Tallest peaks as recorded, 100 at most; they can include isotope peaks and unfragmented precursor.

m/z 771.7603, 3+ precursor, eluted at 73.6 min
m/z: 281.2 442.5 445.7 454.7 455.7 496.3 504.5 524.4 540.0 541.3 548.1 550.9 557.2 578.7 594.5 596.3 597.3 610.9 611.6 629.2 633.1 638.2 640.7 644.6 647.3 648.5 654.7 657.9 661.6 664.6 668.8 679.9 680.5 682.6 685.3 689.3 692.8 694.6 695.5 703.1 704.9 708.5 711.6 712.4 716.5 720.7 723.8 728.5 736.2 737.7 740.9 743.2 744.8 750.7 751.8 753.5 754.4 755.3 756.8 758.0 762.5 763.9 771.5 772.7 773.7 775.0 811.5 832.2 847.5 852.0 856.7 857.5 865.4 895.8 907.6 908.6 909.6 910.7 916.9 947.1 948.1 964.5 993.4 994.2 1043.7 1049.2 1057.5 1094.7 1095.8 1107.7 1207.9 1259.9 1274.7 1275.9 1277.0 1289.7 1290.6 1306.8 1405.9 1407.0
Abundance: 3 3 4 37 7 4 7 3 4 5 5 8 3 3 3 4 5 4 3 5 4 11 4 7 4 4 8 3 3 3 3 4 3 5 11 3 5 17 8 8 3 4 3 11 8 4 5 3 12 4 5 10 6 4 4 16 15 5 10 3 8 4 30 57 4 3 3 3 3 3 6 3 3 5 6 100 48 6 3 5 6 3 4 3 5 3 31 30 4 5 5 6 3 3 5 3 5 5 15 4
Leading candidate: SLGYETDVKLLSVPVTYTSLK
How sure: 99%
Precursor mass error: +3.3 ppm
Share of listed intensity explained: 41%
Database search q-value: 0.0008
Annotation: 712.4 [y6]; 811.5 [y7]; 908.6 [y8]; 454.7 [y8++]; 1094.7 [y10]; 832.2 [y15++]; 947.1 [y17++]; 1057.5 [y19++]; 865.4 [b8]; 993.4 [b9]; 1306.8 [b12]; 1405.9 [b13]; 703.1 [b13++]; 694.6 [b13-H2O++ or y6-H2O]; 743.2 [b14-H2O++ or y20+++]; 909.6 [y8 iso1]; 1095.8 [y10 iso1]; 1407.0 [b13 iso1]

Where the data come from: Digestion enzyme: trypsin. Acquisition instrument: LTQ Orbitrap Elite. MS2 resolution: low (0.5 m/z tolerance).